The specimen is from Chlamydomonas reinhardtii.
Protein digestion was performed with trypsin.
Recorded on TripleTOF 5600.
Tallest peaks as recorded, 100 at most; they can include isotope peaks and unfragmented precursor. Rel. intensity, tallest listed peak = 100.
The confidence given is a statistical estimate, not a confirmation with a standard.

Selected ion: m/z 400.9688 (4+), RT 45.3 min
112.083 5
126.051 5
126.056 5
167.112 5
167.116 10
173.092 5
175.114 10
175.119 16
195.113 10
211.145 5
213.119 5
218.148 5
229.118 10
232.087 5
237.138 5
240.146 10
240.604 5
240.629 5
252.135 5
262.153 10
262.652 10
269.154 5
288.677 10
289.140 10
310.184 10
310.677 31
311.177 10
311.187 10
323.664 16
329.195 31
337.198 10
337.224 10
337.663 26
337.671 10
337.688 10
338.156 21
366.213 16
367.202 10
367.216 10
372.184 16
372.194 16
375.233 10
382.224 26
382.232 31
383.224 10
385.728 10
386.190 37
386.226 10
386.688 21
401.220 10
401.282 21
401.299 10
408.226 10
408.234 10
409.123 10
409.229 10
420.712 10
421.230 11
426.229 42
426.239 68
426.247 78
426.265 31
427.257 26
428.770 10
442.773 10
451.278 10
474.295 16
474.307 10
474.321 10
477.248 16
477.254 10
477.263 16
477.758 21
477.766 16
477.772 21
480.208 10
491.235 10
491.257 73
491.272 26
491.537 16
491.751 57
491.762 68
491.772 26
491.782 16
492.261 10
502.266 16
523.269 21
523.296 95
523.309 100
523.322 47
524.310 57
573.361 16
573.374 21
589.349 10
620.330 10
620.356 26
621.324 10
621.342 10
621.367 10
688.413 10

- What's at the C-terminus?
  R, arginine.

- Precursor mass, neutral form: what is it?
  1599.846 Da, obtained as 4 × (m/z − 1.00728).

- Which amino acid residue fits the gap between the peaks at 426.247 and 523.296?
  The match is proline (P): gap 97.049, residue mass 97.053.

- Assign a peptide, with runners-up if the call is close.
  RRS(+79.97)PPPPLPPPPGR, 0.99

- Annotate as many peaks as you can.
  - 523.296: y5
- 426.247: y4
- 491.257: b8²⁺
- 386.190: b6²⁺
- 310.677: y6²⁺
- 329.195: y3
- 382.232: b3-H3PO4
- 337.663: b5²⁺
- 620.356: y6
- 175.119: y1
- 240.146: b4-H3PO4²⁺
- 262.153: y5²⁺
- 288.677: b5-H3PO4²⁺
- 289.140: b4²⁺
- 311.177: y6²⁺+i
- 337.198: b6-H3PO4²⁺
- 385.728: b7-H3PO4²⁺
- 386.226: b7-H3PO4²⁺+i
- 408.234: y4-H2O
- 480.208: b3
- 240.604: b3²⁺
- 252.135: int. PPG

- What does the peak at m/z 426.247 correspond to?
  m/z 426.247 represents y4, namely the last 4 residues (PPGR), charge 1+.

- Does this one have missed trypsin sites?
  2 left uncut: after R1 and R2.